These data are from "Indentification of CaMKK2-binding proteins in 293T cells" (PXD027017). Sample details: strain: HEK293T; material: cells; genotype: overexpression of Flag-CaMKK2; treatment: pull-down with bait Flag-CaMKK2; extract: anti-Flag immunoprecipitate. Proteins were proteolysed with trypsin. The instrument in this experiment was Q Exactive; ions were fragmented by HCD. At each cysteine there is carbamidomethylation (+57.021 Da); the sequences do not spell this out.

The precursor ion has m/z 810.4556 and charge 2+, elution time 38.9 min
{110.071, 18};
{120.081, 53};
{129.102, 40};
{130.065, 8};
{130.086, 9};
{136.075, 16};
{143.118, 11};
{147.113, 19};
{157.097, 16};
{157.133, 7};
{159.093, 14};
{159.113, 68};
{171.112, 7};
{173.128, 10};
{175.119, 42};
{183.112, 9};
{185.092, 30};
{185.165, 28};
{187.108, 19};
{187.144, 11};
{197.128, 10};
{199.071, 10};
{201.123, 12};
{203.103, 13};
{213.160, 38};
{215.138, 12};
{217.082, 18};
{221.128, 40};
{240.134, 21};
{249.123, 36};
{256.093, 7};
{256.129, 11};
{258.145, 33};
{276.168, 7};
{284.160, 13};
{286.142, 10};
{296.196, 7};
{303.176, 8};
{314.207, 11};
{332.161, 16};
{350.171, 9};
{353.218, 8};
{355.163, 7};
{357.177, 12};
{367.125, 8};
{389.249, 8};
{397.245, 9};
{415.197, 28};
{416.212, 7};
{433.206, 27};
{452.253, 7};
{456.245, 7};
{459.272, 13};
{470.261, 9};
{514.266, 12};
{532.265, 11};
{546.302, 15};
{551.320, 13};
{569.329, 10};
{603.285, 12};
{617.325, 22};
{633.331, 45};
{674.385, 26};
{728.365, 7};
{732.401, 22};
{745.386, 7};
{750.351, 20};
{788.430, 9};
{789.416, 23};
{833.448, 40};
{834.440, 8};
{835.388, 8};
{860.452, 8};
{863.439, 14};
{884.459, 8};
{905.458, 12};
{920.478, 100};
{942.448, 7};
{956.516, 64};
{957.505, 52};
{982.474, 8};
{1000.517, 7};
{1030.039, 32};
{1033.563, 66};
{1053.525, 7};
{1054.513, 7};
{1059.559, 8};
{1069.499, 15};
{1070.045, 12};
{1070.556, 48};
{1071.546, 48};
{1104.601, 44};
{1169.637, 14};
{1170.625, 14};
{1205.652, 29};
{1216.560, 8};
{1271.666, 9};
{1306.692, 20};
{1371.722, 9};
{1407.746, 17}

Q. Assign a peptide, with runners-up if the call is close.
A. VLTTTALSTVSSGVQR
Match probability: 0.99
Runners-up: none close

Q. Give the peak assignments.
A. 175.119: y1; 185.165: a2; 213.160: b2; 296.196: b3-H2O; 303.176: y2; 314.207: b3; 397.245: b4-H2O; 459.272: y4; 546.302: y5; 569.329: b6-H2O; 633.331: y6; 732.401: y7; 833.448: y8; 920.478: y9; 1033.563: y10; 1104.601: y11; 1205.652: y12; 1306.692: y13; 1407.746: y14

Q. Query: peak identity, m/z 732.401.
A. That peak, m/z 732.401, is y7: the last 7 residues (VSSGVQR), charge 1+.